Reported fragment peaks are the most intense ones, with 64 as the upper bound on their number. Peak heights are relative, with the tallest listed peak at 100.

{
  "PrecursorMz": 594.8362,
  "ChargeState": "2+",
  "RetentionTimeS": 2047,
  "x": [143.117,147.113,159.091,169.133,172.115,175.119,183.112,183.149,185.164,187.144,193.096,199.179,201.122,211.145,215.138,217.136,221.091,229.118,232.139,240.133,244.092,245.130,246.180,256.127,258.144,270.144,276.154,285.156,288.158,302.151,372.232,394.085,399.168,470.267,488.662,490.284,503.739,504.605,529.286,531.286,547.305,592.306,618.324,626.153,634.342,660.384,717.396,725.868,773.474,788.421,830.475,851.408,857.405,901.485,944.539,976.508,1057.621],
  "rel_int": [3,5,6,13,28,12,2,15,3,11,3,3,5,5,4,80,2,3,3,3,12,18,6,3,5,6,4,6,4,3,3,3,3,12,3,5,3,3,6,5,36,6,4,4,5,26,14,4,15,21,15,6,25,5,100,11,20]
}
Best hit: MLGNLLGTLEK [very high]
Elemental formula: C52H93N13O16S
Theoretical neutral mass: 1187.6584 Da
Bonds covered: 9 of 10
Order not shown by the fragments: T8-L9
Fragment assignments:
147.113: y1
187.144: internal-TL-CO
215.138: internal-TL
217.136: a2
245.130: b2
258.144: y2-H2O
276.154: y2
285.156: internal-LGN
302.151: b3
399.168: b4-NH3
490.284: y4
529.286: b5
547.305: y5
660.384: y6
773.474: y7
944.539: y9
1057.621: y10

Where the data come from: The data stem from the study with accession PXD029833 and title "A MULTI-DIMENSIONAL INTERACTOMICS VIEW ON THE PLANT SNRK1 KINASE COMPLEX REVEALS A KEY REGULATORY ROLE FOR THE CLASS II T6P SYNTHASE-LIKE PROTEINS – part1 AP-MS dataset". The origin of the sample is Arabidopsis thaliana. The peptides come from proteins digested with trypsin.